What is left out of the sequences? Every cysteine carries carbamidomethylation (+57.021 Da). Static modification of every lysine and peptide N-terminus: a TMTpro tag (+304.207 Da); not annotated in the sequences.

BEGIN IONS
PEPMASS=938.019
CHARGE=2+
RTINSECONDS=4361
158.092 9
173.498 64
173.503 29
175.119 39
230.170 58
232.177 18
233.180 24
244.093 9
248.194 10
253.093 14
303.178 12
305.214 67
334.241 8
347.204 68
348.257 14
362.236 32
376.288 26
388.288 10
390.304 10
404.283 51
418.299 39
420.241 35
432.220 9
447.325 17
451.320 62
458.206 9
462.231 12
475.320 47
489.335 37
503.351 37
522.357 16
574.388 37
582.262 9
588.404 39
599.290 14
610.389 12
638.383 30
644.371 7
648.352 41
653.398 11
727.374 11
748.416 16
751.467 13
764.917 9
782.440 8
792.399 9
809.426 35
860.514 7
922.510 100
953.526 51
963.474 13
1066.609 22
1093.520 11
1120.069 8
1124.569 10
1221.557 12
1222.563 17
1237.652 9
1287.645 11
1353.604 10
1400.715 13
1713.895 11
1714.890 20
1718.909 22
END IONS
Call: GLYLSDIPLHDATR (99%)
PTMs: only the fixed ones | Formula: C78[13C]7H136N20[15N]2O25 | Calculated mass: 1874.0223 Da | Matched intensity: 41% | Cleavages seen: 10 of 13 | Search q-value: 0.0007 | Protein match: Guanylate cyclase soluble subunit beta-1 (Gucy1b1, P20595) | Residues: 337-350
Peak annotations: y1-NH3 158.092 | y1 175.119 | intact tag 305.214 | a1 334.241 | y3 347.204 | b1 362.236 | a2 447.325 | y4 462.231 | b2 475.320 | y5-NH3 582.262 | y5 599.290 | a3 610.389 | b3 638.383 | b4 751.467 | b11++ 764.917 | y7-NH3 792.399 | y7 809.426 | y8 922.510 | b6 953.526 | b7 1066.609 | y10 1124.569 | y11 1237.652 | y12 1400.715
Probably co-isolated: DLDWEEEMAK (2+), giving y1 451.320 | y2 522.357 | b3 648.352 | y3 653.398 | y4 782.440 | b5 963.474 | b7 1221.557

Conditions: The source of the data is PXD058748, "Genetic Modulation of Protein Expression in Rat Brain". Origin (species): Rattus norvegicus. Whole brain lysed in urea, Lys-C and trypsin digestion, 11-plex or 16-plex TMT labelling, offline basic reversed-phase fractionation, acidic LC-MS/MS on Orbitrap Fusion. Experimental condition: material: whole brain. Digestion of the proteins employed trypsin. Spectra were recorded on Orbitrap Fusion using HCD fragmentation.